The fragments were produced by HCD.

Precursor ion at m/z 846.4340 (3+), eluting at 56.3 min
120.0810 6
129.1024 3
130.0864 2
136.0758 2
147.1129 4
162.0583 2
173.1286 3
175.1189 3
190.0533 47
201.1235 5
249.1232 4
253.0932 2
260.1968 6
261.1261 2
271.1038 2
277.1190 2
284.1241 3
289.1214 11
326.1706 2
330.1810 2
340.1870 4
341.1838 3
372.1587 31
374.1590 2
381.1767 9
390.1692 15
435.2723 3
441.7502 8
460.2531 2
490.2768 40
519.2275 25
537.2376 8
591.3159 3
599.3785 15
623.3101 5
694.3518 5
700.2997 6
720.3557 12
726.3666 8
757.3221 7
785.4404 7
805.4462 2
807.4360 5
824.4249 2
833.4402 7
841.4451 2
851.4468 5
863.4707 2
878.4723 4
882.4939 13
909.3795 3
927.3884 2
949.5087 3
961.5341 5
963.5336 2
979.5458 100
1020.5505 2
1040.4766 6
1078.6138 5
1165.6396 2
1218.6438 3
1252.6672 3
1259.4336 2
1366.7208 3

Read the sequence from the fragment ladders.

Precursor neutral mass is 2536.280 Da (m/z 846.4340, charge state 3+).

Beginning at water plus a proton (19.018), read the y ions from the C-terminus:
y1 147.1129: +128.0951 = K
y2 260.1968: +113.0839 = L/I
y? 599.3785: +339.1817 = an unread stretch
y? 785.4404: +186.0619 = possibly W, or A + D, or E + G (order not shown)
y? 882.4939: +97.0535 = P
y? 979.5458: +97.0519 = P
y? 1078.6138: +99.0680 = V
y? 1165.6396: +87.0258 = S
y? 1252.6672: +87.0276 = S
y? 1366.7208: +114.0536 = N
MH+ - last y ion: 1170.57 = an unread stretch

The b ladder begins at 1.007 (a proton) and is read from the N-terminus:
b1 190.0533: +189.0460 = M(+15.99) with the terminal +42.01
b2 289.1214: +99.0681 = V
b3 390.1692: +101.0478 = T
b4 537.2376: +147.0684 = F
b5 700.2997: +163.0621 = Y
b6 757.3221: +57.0224 = G

Across the two ladders, b 757.3221 to the complement of y 1366.7208: 414.25 = an unread stretch

That gives (+42.01)-M(+15.99)VTFYG[gap 414.25]NSSVPP[gap 186.0619][gap 339.1817]LK; these steps do not settle the rest. Any L could be I.

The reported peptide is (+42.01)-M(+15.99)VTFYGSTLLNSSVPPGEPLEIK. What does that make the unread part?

The gap of 414.25 is STLL, calculated 414.248.
The gap of 186.0619 is GE, calculated 186.064.
The gap of 339.1817 is PLE, calculated 339.179.
Total: 2536.277 Da calculated, 2536.280 Da from the precursor.

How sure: 99%
Assignments:
F immonium: 120.08
y1-18: 129.10
y1-17: 130.09
Y immonium: 136.08
y1: 147.11
a1: 162.06
internal VT-28: 173.13
b1: 190.05
internal VT: 201.12
internal TF: 249.12
y2: 260.20
a2: 261.13
internal PGE: 284.12
b2: 289.12
b3-64: 326.17
internal EPL: 340.19
b3-18: 372.16
internal PPGE: 381.18
b3: 390.17
y8^2: 441.75
y9^2: 490.28
b4-18: 519.23
b4: 537.24
internal PPGEPL: 591.32
y5: 599.38
b5: 700.30
b6: 757.32
y7: 785.44
y8: 882.49
b8-18: 927.39
y9-18: 961.53
y9: 979.55
b9-18: 1040.48
y10: 1078.61
y11: 1165.64
y12: 1252.67
y13: 1366.72